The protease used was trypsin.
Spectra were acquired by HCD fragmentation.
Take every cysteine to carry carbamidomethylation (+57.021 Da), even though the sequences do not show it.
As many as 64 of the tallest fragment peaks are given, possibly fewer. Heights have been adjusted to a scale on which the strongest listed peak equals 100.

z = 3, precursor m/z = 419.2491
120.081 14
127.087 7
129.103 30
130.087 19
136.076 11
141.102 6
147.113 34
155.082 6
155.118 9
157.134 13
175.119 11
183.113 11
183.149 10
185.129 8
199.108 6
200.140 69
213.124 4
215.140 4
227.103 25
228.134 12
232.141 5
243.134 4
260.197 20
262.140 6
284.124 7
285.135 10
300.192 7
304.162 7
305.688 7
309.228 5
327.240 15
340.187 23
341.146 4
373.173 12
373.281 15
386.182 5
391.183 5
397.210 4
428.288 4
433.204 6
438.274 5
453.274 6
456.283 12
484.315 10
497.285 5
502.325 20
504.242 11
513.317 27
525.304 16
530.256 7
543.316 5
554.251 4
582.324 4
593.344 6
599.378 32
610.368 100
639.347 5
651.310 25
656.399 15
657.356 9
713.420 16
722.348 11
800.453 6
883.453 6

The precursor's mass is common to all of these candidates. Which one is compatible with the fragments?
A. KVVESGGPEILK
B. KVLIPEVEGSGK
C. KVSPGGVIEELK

Chosen: A (KVVESGGPEILK). b and y ions with a match: 14 for A, 1 for B and 2 for C.

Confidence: almost certain, 99%
Annotation:
- y(1)-H2O, 129.103
- y(1)-NH3, 130.087
- y(1), 147.113
- b(3)-H2O++, 155.118
- y(2), 260.197
- int. GPE, 284.124
- y(5)++, 300.192
- b(3)-H2O, 309.228
- b(3), 327.240
- int. PEI, 340.187
- int. GGPE, 341.146
- int. VESG, 373.173
- y(3), 373.281
- int. GPEI, 397.210
- a(4), 428.288
- b(4)-H2O, 438.274
- int. PEIL, 453.274
- b(4), 456.283
- y(4)-H2O, 484.315
- y(4), 502.325
- b(5)-H2O, 525.304
- b(5), 543.316
- b(6)-H2O, 582.324
- y(5), 599.378
- b(7)-H2O, 639.347
- y(6), 656.399
- b(7), 657.356
- y(7), 713.420
- y(8), 800.453
- b(9), 883.453